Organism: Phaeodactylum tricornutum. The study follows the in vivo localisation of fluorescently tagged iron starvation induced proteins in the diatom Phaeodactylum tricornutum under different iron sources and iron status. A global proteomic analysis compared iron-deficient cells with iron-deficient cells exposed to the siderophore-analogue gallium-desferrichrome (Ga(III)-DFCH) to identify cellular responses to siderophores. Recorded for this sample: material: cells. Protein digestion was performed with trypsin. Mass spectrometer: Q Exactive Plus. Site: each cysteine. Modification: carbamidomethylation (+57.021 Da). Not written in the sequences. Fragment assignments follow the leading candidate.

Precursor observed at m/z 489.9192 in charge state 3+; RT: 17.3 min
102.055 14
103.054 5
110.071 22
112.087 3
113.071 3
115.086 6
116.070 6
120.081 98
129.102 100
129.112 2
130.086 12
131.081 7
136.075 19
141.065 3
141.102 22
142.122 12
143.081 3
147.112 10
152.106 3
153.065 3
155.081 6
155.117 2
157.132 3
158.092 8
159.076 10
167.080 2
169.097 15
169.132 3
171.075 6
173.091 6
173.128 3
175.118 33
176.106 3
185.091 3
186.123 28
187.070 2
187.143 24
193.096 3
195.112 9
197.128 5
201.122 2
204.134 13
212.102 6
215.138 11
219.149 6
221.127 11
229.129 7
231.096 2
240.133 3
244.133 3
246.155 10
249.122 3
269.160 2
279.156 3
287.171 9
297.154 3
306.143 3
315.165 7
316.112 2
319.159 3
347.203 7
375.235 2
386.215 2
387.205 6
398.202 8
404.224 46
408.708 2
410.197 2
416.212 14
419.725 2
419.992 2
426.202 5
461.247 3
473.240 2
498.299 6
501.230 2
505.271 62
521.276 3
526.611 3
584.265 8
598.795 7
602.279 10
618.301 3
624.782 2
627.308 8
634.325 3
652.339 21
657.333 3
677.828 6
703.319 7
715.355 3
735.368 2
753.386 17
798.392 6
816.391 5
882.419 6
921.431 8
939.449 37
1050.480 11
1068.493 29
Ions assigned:
ion	m/z
y1 +R	175.118
y2 +A	246.155
y3 +T	347.203
y4 +G	404.224
y5 +T	505.271
y6 +F	652.339
y7 +T	753.386
y9 +GE	939.449
y10 +E	1068.493
y11++ +K	598.795
y12++ +G	627.308
y13++ +T	677.828
b2 +IT	215.138
b7	715.355
b8++ +T	408.708
y1-NH3	158.092
y2-NH3	229.129
y4-H2O	386.215
y5-H2O++	244.133
y6-H2O	634.325
y9-H2O	921.431
y10-H2O	1050.480
y12-H2O++	618.301
b2-H2O	197.128
b8-H2O	798.392
b9-H2O++	473.240
a2	187.143
int TG-CO	131.081
int TG-H2O	141.065
int TA-H2O	155.081
int TG	159.076
int TA	173.091
int GK	186.123
int EG	187.070
int TF-CO	221.127
int ET	231.096
int TF	249.122
int TGK-H2O	269.160
int TGK	287.171
int GKE-H2O	297.154
int FTG	306.143
int GKE	315.165
int EGE	316.112
int TGKE	416.212
E immonium	102.055
R-NH3 immonium	112.087
F immonium	120.081
R immonium	129.112
Candidates, best first:
* ITGKEGETFTGTAR - 0.99
Formula: C62H102N18O23; Mass error: -0.5 ppm; Explained intensity: 61%; Bonds covered: 12 of 13; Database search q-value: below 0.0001; Source protein: dihydroxy-acid dehydratase (PHATRDRAFT_20547, B7G0B2); Position in protein: 391-404; Species: Phaeodactylum tricornutum